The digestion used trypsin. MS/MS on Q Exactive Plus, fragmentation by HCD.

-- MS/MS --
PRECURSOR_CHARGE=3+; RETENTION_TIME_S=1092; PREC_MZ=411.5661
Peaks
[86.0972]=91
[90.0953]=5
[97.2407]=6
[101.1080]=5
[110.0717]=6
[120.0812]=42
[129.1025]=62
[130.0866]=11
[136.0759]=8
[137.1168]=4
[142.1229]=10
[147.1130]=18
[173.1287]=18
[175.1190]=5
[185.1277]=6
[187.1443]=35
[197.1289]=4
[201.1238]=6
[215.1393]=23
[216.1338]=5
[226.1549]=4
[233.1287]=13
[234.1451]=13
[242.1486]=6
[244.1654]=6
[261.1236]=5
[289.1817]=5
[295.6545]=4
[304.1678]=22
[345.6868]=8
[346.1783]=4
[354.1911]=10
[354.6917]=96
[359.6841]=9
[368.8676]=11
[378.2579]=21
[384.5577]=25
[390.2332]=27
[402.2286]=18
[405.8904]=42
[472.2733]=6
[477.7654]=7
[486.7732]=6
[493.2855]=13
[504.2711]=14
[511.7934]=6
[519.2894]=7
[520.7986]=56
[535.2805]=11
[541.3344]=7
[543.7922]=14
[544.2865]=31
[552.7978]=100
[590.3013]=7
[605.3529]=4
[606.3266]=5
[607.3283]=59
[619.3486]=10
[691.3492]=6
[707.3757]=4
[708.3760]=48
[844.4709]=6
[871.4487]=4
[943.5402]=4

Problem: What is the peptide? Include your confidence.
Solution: KPYM(ox)RPPLSK [99%]

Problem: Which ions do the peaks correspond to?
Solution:
* 86.10 = imm(L/I)
* 101.11 = a1
* 129.10 = y1-H2O
* 130.09 = y1-NH3
* 136.08 = imm(Y)
* 147.11 = y1
* 216.13 = y2-H2O
* 226.15 = b2
* 234.15 = y2
* 368.87 = y9+++
* 390.23 = parent-CH4SO+++
* 405.89 = parent-NH3+++
* 472.27 = y8-CH4SO++
* 504.27 = y8++
* 520.80 = y9-CH4SO++
* 535.28 = b9-NH3++
* 541.33 = y5
* 543.79 = b9++
* 544.29 = y9-NH3++
* 552.80 = y9++
* 844.47 = y7
* 943.54 = y8-CH4SO